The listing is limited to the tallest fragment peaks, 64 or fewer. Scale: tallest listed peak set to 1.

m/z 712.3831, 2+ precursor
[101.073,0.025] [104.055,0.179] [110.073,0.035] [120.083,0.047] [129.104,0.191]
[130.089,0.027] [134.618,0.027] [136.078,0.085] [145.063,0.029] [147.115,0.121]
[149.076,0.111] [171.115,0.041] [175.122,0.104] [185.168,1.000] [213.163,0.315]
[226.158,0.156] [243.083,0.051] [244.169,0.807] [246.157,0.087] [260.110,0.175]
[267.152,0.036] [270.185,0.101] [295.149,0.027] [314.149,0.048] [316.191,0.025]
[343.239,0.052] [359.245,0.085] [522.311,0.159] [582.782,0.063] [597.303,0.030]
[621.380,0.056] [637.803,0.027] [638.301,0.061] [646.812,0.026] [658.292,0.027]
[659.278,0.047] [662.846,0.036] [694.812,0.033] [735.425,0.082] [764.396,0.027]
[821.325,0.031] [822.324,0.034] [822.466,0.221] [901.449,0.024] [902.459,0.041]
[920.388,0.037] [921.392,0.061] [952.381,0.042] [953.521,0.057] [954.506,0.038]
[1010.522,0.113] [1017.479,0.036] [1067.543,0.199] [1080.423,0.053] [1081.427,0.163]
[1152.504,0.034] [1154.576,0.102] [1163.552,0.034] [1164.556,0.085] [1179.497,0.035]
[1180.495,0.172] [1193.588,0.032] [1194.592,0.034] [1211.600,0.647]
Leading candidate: VIGSGGMSNVYLAR
Match confidence: 99%
Modified residues: none | Elemental formula: C61H102N18O19S | Precursor error: +15.9 ppm | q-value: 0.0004 | Precursor neutral mass: 1422.752 Da | Order taken from the database: G6-S8
Fragment ions: a2 at 185.168, y12 at 1211.600, b2 at 213.163, y10 at 1067.543, imm(M) at 104.055, y4 at 522.311, y9 at 1010.522, y1 at 175.122, y11 at 1154.576, b3 at 270.185, y2 at 246.157, y3 at 359.245, imm(Y) at 136.078, y6 at 735.425, y5 at 621.380, b10 at 902.459, int. IG at 171.115, y13^2 at 662.846, y12-H2O 13C at 1194.592, y12-H2O at 1193.588, y12-H2O^2 at 597.303, int. GS at 145.063

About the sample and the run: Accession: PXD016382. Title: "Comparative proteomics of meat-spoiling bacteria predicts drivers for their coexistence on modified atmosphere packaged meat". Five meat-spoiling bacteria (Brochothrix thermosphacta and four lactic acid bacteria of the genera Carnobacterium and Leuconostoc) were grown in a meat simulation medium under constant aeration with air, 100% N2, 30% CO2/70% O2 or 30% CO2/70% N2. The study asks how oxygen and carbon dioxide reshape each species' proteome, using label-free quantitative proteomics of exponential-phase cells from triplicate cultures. Conditions of this sample: material: bacterial cells; medium: meat simulation medium; time: exponential growth phase. Protein digestion was performed with trypsin. Mass spectrometer Q Exactive HF-X, fragmentation HCD.